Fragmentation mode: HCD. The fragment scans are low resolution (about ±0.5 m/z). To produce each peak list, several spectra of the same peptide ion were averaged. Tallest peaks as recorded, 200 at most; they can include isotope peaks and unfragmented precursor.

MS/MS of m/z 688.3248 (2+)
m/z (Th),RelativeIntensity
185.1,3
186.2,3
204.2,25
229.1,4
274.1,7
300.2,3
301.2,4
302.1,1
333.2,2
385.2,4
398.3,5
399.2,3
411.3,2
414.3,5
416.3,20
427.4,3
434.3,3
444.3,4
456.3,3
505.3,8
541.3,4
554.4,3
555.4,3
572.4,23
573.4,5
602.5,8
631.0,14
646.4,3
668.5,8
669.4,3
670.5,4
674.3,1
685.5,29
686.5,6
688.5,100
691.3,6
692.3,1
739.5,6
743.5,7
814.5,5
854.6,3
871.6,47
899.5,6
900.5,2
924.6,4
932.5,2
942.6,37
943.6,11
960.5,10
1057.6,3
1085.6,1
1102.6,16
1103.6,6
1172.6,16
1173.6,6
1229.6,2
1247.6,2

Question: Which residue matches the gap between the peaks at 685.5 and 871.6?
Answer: The spacing comes out at 186.1. That corresponds to tryptophan (W), residue mass 186.1.

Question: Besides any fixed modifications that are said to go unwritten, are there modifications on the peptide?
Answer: Yes. To report: carbamidomethylation on C4.

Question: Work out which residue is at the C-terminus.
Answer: That is lysine (K).

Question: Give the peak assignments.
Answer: 204.2 = y2 +GK, 416.3 = y4 +PD, 572.4 = y5 +R, 685.5 = y6 +L, 871.6 = y7 +W, 942.6 = y8 +A, 1102.6 = y9 +C[+57.0215], 602.5 = y10++ +T, 631.0 = y11++ +G, 274.1 = b3 +DGT, 434.3 = b4 +C[+57.0215], 505.3 = b5 +A, 691.3 = b6 +W, 960.5 = b8 +LR, 1057.6 = b9 +P, 1172.6 = b10 +D, 1229.6 = b11 +G, 186.2 = y2-H2O, 301.2 = y3-H2O, 398.3 = y4-H2O, 554.4 = y5-H2O, 555.4 = y5-NH3, 668.5 = y6-NH3, 854.6 = y7-NH3, 427.4 = y7-H2O++, 924.6 = y8-H2O, 1085.6 = y9-NH3, 674.3 = b6-NH3, 932.5 = a8, 573.4 = y5 iso1, 669.4 = y6-NH3 iso1, 686.5 = y6 iso1, 692.3 = b6 iso1, 943.6 = y8 iso1, 1103.6 = y9 iso1, 1173.6 = b10 iso1

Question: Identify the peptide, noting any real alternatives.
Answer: DGTC[+57.0215]AWLRPDGK (99%)

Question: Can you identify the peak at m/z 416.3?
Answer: The identity of the m/z 416.3 peak is y4: the last 4 residues (PDGK), charge 1+.

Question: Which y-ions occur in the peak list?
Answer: y2, y4, y5, y6, y7, y8, y9, y10 and y11.